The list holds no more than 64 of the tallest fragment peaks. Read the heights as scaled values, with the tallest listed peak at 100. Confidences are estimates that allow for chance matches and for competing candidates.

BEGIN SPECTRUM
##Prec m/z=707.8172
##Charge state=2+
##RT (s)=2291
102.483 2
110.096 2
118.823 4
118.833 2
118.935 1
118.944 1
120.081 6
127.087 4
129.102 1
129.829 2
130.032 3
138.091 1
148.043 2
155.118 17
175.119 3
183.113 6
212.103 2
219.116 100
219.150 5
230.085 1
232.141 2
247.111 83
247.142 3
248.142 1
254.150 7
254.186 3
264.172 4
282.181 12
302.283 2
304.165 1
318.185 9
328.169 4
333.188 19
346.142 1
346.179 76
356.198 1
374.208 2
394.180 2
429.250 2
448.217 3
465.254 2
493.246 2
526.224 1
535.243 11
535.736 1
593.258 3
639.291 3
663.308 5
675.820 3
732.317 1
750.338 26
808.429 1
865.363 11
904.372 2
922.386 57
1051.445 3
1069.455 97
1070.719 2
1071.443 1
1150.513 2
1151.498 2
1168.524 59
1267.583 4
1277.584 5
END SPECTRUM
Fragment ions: 120.081: imm(F); 175.119: y1+; 183.113: b2-CH4SO+; 219.116: a2+; 219.150: internal VF-CO; 232.141: y2+; 247.111: b2+; 247.142: internal VF; 282.181: b3-CH4SO+; 304.165: internal VFG; 318.185: a3+; 328.169: b3-H2O+; 333.188: y3+; 346.179: b3+; 429.250: b4-CH4SO+; 448.217: y4+; 465.254: a4+; 493.246: b4+; 526.224: y10-H2O++; 535.243: y5+; 663.308: y6+; 675.820: prec-CH4SO++; 750.338: y7+; 865.363: y8+; 904.372: y9-H2O+; 922.386: y9+; 1051.445: y10-H2O+; 1069.455: y10+; 1150.513: y11-H2O+; 1151.498: y11-NH3+; 1168.524: y11+; 1267.583: y12+
Top hit: M(ox)VVFGDSQSDTGR
Match probability: 99%
Modifications: oxidation on M1; From protein: Uncharacterized protein (Esi_0103_0021, D8LCE7); Location: 49-61; Order not shown by the fragments: none

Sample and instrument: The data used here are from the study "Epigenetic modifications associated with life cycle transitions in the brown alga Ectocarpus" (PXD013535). The material is from Ectocarpus siliculosus. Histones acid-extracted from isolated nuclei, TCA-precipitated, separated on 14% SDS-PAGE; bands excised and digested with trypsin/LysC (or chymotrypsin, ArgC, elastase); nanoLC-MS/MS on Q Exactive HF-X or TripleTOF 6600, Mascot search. The sample: strain: Ec32; material: histones from isolated nuclei; extract: acid-extracted histones, SDS-PAGE gel band, protease digest. The digestion used trypsin. Acquisition details: instrument Q Exactive HF-X, fragmentation HCD.